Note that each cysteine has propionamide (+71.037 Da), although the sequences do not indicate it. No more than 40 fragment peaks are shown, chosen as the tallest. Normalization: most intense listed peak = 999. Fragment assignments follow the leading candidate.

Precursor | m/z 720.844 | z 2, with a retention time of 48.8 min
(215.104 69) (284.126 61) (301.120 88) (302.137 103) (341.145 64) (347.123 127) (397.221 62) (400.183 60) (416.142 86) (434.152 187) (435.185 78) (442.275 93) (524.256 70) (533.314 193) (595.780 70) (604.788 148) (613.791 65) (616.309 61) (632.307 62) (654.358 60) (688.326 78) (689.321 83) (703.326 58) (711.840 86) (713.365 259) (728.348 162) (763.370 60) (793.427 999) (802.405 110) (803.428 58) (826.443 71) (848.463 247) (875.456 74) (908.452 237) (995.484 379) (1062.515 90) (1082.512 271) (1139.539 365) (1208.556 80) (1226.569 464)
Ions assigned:
mz,ion
533.31,y4
793.43,y6 +PY
397.22,y6(2+)
908.45,y7 +D
995.48,y8 +S
1082.51,y9 +S
1139.54,y10 +G
1226.57,y11 +S
613.79,y11(2+)
215.10,b2 +DV
302.14,b3 +S
1208.56,y11-H2O
604.79,y11-H2O(2+)
284.13,b3-H2O
341.15,b4-H2O
711.84,prec-H2O(2+)
Rank 1: DVSGSSDPYCLVK [firm]
Mods: only the fixed ones | Monoisotopic mass: 1439.6602 Da | Matched intensity: 60% | From protein: RasGAP-activating-like protein 1 (RASAL1, O95294) | Protein's organism: Homo sapiens | Measured neutral mass: 1439.673 Da

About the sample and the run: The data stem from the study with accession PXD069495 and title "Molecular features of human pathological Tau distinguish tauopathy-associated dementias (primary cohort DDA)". The sample was prepared from Homo sapiens. The sample: material: cerebral cortex; clinical group: chronic traumatic encephalopathy; extract: sarkosyl-insoluble fraction. The proteins had been digested by trypsin. Which instrument? timsTOF Pro.